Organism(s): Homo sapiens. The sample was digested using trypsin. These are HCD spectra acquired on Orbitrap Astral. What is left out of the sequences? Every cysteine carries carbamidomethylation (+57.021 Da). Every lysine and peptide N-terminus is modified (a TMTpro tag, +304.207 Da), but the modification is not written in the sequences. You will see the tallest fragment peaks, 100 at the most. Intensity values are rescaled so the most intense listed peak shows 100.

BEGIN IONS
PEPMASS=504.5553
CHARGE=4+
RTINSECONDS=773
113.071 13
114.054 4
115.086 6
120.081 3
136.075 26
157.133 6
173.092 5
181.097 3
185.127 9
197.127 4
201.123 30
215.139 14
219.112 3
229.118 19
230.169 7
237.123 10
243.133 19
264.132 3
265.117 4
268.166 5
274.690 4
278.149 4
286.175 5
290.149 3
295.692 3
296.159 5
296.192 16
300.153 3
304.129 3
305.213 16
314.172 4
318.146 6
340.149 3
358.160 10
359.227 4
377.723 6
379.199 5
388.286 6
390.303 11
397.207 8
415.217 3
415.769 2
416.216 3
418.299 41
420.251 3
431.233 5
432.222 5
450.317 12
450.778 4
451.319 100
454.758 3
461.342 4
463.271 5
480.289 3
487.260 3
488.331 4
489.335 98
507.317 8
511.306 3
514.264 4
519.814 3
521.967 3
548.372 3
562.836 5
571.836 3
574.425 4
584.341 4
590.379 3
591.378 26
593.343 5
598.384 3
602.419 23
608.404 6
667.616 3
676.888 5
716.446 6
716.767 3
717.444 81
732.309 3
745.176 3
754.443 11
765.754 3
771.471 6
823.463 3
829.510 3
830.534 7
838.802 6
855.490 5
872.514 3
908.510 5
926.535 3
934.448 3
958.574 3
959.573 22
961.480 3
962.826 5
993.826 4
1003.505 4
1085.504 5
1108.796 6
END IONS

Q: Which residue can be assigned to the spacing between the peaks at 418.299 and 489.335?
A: The step is 71.036; alanine (A) has residue mass 71.037 and matches it.

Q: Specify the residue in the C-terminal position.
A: Lysine (K).

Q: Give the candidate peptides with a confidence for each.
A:
1) LALDIEIATYR[+0.9840]K: 0.90

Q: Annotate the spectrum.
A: 451.319 = y1, 608.404 = y2, 771.471 = y3, 872.514 = y4, 593.343 = y7++, 418.299 = b1, 489.335 = b2, 602.419 = b3, 717.444 = b4, 830.534 = b5, 959.573 = b6, 591.378 = y2-NH3, 296.192 = y2-NH3++, 754.443 = y3-NH3, 377.723 = y3-NH3++, 855.490 = y4-NH3, 463.271 = y5-H2O++, 519.814 = y6-H2O++, 584.341 = y7-H2O++, 390.303 = a1, 461.342 = a2, 574.425 = a3, 157.133 = AL-CO internal, 173.092 = AT internal, 185.127 = AL internal, 201.123 = LD-CO internal, 215.139 = IE-CO internal, 229.118 = LD internal, 237.123 = TY-CO internal, 243.133 = IE internal, 265.117 = TY internal, 268.166 = IAT-H2O internal, 286.175 = IAT internal, 296.159 = EIA-H2O internal, 300.153 = ALD internal, 314.172 = EIA internal, 340.149 = DIE-H2O internal, 358.160 = DIE internal, 415.217 = EIAT internal, 136.075 = imm Y, 305.213 = cleaved tag

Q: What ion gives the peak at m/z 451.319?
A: Assignment for m/z 451.319: y1, i.e. the last residue (K), charge 1+.

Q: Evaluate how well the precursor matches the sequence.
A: The deviation from the calculated m/z of 504.5563 is -1.9 ppm.

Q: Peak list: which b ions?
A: b1, b2, b3, b4, b5 and b6.